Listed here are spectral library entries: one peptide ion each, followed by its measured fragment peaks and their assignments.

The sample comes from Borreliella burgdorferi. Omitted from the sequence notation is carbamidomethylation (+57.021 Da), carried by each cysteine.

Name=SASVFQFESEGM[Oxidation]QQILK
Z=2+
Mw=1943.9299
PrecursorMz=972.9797
peak_mz, Relative [%], annotation
110.071, 22, 
120.081, 37, imm F
129.102, 29, y(1)-18
130.086, 13, y(1)-17
131.082, 8, a(2)
147.113, 26, y(1)
159.077, 26, b(2)
159.113, 14, int SV-28
165.103, 11, 
173.129, 8, 
187.108, 9, int SV
228.098, 81, b(3)-18
244.166, 26, 
246.109, 53, b(3)
259.108, 10, 
260.197, 31, y(2)
276.135, 57, int FQ
299.172, 21, 
309.156, 9, 
316.167, 8, int SVF-18
317.183, 14, a(4)
327.167, 75, b(4)-18
334.177, 8, int SVF
345.178, 26, b(4)
348.156, 8, 
373.282, 18, y(3)
375.168, 12, 
423.203, 11, int FQF
456.224, 8, 
464.252, 11, a(5)
474.236, 16, b(5)-18
492.246, 13, b(5)
501.340, 13, y(4)
536.742, 8, 
572.262, 8, 
602.295, 8, b(6)-18
629.399, 17, y(5)
718.349, 8, y(12)-18^2+
769.458, 30, y(7)-64
776.435, 8, y(6)
833.457, 47, y(7)
898.502, 15, y(8)-64
953.372, 11, 
962.500, 22, y(8)
985.532, 41, y(9)-64
996.543, 9, 
1049.531, 82, y(9)
1097.585, 7, 
1114.575, 44, y(10)-64
1160.562, 15, y(10)-18
1178.573, 74, y(10)
1261.644, 68, y(11)-64
1274.686, 8, 
1307.627, 9, y(11)-18
1308.612, 8, y(11)-17
1325.641, 100, y(11)
1371.682, 11, 
1372.677, 28, 
1389.702, 37, y(12)-64
1435.678, 8, y(12)-18
1436.677, 38, y(12)-17
1453.696, 40, y(12)
1536.770, 39, y(13)-64
1600.768, 42, y(13)
END
Certainty: very likely, 90%